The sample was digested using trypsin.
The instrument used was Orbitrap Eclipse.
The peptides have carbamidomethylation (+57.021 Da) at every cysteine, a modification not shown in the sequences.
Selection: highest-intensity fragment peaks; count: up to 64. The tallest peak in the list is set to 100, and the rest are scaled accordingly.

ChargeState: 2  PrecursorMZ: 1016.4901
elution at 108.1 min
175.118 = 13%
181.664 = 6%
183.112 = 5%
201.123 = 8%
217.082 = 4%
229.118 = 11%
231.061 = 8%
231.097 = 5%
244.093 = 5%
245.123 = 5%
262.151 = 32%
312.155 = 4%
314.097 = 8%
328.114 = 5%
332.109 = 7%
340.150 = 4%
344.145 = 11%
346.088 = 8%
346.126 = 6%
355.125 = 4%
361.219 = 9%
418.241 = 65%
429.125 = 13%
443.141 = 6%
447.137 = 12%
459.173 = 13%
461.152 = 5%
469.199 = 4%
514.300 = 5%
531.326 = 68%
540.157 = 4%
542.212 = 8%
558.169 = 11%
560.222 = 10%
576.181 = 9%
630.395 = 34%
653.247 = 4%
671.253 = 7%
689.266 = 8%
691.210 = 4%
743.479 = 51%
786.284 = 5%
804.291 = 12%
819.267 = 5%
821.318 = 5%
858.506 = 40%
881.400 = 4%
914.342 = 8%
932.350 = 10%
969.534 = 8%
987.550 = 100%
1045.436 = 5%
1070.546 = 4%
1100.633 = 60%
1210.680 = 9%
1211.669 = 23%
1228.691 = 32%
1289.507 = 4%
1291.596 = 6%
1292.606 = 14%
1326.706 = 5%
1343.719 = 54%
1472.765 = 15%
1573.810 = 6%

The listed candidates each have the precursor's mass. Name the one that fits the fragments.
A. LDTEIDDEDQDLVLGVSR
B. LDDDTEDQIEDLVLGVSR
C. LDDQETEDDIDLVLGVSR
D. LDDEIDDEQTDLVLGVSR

B, that is, LDDDTEDQIEDLVLGVSR.

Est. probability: 99%
Fragment matches:
- y1, 175.118
- a2, 201.123
- DT internal, 217.082
- b2, 229.118
- DD internal, 231.061
- TE internal, 231.097
- DQ internal, 244.093
- y2-NH3, 245.123
- y2, 262.151
- DDT-H2O internal, 314.097
- DTE-H2O internal, 328.114
- DDT internal, 332.109
- b3, 344.145
- DDD internal, 346.088
- DTE internal, 346.126
- y3, 361.219
- y4, 418.241
- DDDT internal, 447.137
- b4, 459.173
- DDTE internal, 461.152
- y5-NH3, 514.300
- y5, 531.326
- b5-H2O, 542.212
- b5, 560.222
- y6, 630.395
- b6-H2O, 671.253
- b6, 689.266
- y7, 743.479
- b7-H2O, 786.284
- b7, 804.291
- y8, 858.506
- b8-H2O, 914.342
- b8, 932.350
- y9-H2O, 969.534
- y9, 987.550
- b9, 1045.436
- y10, 1100.633
- y11-H2O, 1210.680
- y11-NH3, 1211.669
- y11, 1228.691
- b11, 1289.507
- y12, 1343.719
- y13, 1472.765
- y14, 1573.810